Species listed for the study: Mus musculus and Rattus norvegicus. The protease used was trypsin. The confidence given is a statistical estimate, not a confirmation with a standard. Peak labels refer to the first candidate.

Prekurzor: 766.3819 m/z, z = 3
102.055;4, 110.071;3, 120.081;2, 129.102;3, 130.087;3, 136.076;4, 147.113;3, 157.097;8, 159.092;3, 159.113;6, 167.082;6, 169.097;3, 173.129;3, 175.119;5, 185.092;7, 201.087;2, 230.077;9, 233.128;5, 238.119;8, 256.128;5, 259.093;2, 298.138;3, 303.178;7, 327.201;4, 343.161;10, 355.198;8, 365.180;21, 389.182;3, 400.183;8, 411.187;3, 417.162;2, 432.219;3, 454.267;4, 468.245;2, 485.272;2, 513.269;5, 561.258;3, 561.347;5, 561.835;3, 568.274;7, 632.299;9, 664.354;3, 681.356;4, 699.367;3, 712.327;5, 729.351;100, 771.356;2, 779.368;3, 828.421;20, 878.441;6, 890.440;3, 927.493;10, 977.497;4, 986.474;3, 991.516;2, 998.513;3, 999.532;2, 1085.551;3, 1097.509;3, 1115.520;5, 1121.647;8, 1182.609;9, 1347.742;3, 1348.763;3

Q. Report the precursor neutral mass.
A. Mass (neutral) 2296.124 Da, computed as (m/z − 1.00728) × 3.

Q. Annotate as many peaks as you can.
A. 175.12 [y1 +R], 303.18 [y2 +Q], 432.22 [y3 +E], 561.26 [y4 +E], 632.30 [y5 +A], 729.35 [y6 +P], 365.18 [y6^2+], 828.42 [y7 +V], 927.49 [y8 +V], 1085.55 [y10 +SA], 1182.61 [y11 +P], 230.08 [b2 +ND], 343.16 [b3 +L], 400.18 [b4 +G], 513.27 [b5 +L], 699.37 [b7 +SV], 986.47 [b10 +SAE], 1115.52 [b11 +E], 712.33 [y6-NH3], 681.36 [b7-H2O], 1097.51 [b11-H2O], 485.27 [a5], 157.10 [int. PS-CO], 167.08 [int. PS-H2O], 169.10 [int. PA], 185.09 [int. PS], 201.09 [int. AE], 238.12 [int. PSA-H2O], 256.13 [int. PSA], 259.09 [int. EE], 298.14 [int. PAE], 355.20 [int. PSAV], 417.16 [int. SAEE], 454.27 [int. PSAVV], 102.06 [immonium E]

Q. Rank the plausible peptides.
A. NDLGLSVSAEEPSAVVPAEEQR
Match confidence: 0.99

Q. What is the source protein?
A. Transmembrane protein 132A (Tmem132a, Q80WF4, Rattus norvegicus), residues 695 to 716 (shared; other genes: 1).

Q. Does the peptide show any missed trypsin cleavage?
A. No, none.

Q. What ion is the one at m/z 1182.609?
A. At m/z 1182.609 the ion is y11, which denotes the last 11 residues (PSAVVPAEEQR), charge 1+.

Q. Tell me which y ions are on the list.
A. y1, y2, y3, y4, y5, y6, y7, y8, y10 and y11.